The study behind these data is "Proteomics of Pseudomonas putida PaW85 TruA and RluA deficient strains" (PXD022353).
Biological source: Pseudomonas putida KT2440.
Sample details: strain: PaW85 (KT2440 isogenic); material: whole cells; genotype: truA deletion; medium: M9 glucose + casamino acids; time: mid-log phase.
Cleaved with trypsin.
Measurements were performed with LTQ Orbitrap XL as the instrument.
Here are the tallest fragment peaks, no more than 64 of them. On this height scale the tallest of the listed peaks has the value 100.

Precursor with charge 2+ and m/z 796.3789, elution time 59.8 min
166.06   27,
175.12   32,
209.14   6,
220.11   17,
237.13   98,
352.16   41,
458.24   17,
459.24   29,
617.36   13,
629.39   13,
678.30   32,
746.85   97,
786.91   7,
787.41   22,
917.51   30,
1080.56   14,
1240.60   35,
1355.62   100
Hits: {"VHDC(cam)YGKDVITER": 0.99}
Formula: C67H106N20O23S; Source protein: CTP synthase (pyrG, Q88MG1); Location: 453-465; Neutral mass: 1590.743 Da
Assignments:
y11: 1355.62
b2: 237.13
y12 2+: 746.85
b3: 352.16
y10: 1240.60
y1: 175.12
y8: 917.51
y9: 1080.56
y5: 617.36
a2: 209.14